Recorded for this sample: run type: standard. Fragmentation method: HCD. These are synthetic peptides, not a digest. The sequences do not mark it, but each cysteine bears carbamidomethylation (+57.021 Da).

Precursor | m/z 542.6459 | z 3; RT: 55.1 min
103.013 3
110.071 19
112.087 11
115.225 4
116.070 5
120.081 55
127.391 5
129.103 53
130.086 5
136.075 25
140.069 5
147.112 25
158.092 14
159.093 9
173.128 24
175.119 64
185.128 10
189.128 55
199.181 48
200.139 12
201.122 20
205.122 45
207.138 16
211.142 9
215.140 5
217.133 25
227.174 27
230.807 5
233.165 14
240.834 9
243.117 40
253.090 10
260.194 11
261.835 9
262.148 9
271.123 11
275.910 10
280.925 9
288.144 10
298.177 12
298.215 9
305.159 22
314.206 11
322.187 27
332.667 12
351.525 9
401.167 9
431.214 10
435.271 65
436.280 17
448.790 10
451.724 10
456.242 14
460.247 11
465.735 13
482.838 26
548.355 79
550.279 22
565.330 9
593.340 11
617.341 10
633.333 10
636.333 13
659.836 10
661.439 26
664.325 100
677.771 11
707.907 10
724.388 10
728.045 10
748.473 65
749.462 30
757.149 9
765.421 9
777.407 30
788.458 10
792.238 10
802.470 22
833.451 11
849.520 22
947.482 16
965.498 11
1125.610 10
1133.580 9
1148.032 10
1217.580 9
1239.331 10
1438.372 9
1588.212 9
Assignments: b5 at 664.325, y4 at 548.355, y6 at 748.473, y3 at 435.271, y1 at 175.119, immonium F at 120.081, int(LL-CO) at 199.181, b6 at 777.407, int(LL) at 227.174, y2 at 322.187, y5 at 661.439, immonium Y at 136.075, int(SL-CO) at 173.128, b4 at 550.279, y2-NH3 at 305.159, y7 at 849.520, int(SL) at 201.122, b8-H2O at 947.482, y1-NH3 at 158.092, a5 at 636.333, b5^2 at 332.667, int(SLL) at 314.206, b2-NH3 at 271.123, immonium R-NH3 at 112.087, b7-NH3^2 at 431.214, int(LT) at 215.140
Proposed sequence: MRYVNLTSLLIFR
Match confidence: 99%
Not ruled out: n/a
Error: +2.2 ppm
Cleavages seen: 9 of 12
Order taken from the database: M1-V4